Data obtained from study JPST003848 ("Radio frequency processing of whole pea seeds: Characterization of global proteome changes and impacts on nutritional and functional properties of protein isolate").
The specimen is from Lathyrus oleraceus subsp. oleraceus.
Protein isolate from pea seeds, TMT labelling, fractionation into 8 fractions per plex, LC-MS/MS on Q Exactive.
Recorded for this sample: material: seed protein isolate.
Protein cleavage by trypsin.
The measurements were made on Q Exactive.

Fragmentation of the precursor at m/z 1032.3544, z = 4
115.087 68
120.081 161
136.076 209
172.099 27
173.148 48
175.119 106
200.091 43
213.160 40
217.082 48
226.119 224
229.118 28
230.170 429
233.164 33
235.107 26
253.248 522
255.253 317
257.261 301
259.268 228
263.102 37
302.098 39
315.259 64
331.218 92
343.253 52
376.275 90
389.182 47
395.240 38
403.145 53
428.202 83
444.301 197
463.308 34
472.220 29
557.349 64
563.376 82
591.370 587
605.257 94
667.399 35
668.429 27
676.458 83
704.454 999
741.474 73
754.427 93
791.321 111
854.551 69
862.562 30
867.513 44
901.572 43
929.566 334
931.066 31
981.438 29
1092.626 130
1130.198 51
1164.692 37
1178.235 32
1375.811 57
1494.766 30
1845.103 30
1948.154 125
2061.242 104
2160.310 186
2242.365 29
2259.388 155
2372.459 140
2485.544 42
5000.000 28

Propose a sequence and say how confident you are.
{"[TMT6plex]-TLFLPQYTDADFILVVLSGK[TMT6plex]ATLTVLK[TMT6plex]SNDR": 0.99}

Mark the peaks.
y1+ 175.119 | y10+ 1375.811 | y13++ 931.066 | y14+ 1948.154 | y15+ 2061.242 | y16+ 2160.310 | y17+ 2259.388 | y17++ 1130.198 | y18+ 2372.459 | y19+ 2485.544 | b1+ 331.218 | b2+ 444.301 | b3+ 591.370 | b4+ 704.454 | b6+ 929.566 | b7+ 1092.626 | b11+ 1494.766 | y17-NH3+ 2242.365 | a3+ 563.376 | a4+ 676.458 | a6+ 901.572 | internal-LV 213.160 | internal-TD 217.082 | internal-PQ 226.119 | internal-DF-CO 235.107 | internal-DF 263.102 | internal-DAD 302.098 | internal-PQY 389.182 | internal-TDAD 403.145 | internal-PQYTD 605.257 | imm(F) 120.081 | imm(Y) 136.076 | intact tag 230.170